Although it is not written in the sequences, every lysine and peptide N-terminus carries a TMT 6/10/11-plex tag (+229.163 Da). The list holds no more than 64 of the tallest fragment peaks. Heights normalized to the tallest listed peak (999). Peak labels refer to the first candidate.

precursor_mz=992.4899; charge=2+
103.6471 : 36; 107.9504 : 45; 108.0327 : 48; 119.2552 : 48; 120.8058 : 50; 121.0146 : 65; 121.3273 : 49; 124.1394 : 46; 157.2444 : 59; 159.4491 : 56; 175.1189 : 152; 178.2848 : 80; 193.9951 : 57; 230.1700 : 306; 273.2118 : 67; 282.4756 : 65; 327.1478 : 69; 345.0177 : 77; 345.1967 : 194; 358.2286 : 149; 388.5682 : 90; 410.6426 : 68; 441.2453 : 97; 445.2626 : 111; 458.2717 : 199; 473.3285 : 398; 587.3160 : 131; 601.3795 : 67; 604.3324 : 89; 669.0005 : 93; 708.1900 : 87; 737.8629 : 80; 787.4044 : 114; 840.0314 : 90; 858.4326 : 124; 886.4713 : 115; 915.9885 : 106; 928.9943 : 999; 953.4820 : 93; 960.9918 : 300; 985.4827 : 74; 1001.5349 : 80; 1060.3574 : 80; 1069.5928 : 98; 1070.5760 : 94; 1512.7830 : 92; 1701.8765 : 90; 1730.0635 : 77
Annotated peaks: y(1) +R at 175.1189; y(4) +PSV at 458.2717; y(5) +E at 587.3160; y(8) +AAE at 858.4326; y(10) +VL at 1070.5760; b(1) +D at 345.1967; y(4)-NH3 at 441.2453; cleaved tag at 230.1700
Proposed sequence: DM[+15.9949]M[+15.9949]FQVLAAEEPSVR
Reliability: confident, 99%
Close rivals: none close
Mods: oxidation on M2 and oxidation on M3
Calculated monoisotopic mass: 1982.9644 Da
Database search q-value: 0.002
Neutral mass: 1982.965 Da

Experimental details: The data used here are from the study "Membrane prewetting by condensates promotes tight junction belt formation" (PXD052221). Species: Canis lupus familiaris. Time-resolved APEX2 proximity proteomics of ZO-1 in MDCK-II cells after a calcium switch, to follow how tight junction composition changes during belt assembly. Samples are compared with the calcium-depleted state (time zero) using TMT10plex labelling. Conditions of this sample: strain: MDCK-II. The digest was prepared with trypsin. The experiment used Orbitrap Fusion Lumos as its mass spectrometer.